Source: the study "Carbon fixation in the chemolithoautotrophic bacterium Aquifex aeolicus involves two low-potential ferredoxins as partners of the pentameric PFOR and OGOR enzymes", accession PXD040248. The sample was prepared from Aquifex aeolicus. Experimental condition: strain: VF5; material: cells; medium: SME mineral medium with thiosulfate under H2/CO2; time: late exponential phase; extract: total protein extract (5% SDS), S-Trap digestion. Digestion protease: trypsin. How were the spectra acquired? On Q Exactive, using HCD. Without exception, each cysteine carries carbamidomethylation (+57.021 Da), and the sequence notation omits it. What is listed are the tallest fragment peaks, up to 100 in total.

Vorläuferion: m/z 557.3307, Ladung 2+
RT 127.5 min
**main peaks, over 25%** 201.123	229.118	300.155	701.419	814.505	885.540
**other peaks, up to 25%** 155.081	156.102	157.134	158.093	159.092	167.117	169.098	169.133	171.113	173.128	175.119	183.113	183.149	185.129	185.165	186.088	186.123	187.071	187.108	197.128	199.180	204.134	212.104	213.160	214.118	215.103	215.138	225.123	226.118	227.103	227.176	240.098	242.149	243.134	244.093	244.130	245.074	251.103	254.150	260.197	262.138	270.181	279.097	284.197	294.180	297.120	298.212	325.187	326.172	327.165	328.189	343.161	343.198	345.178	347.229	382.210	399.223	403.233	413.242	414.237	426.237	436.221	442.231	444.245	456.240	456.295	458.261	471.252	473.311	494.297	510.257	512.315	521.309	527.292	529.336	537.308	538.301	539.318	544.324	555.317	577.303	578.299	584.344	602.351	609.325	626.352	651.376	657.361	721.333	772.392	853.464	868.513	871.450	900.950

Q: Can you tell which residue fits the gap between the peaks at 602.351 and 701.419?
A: Gap 99.068: valine (V), residue mass 99.068.

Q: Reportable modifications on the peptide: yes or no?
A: The answer is no.

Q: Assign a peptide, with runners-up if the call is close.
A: {"DLALVENVIK": "99%"}

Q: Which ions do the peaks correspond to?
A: 157.134 = LA-CO internal; 185.129 = LA internal; 185.165 = LV-CO internal; 186.123 = NV-CO internal; 201.123 = a2; 213.160 = LV internal; 214.118 = NV internal; 229.118 = b2; 244.093 = EN internal; 260.197 = y2; 284.197 = ALV internal; 298.212 = LAL internal; 300.155 = b3; 343.161 = VEN internal; 413.242 = b4; 442.231 = VENV internal; 473.311 = y4; 494.297 = b5-H2O; 584.344 = y5-H2O; 602.351 = y5; 701.419 = y6; 814.505 = y7; 868.513 = y8-NH3; 885.540 = y8

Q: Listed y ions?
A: y2, y4, y5, y6, y7 and y8.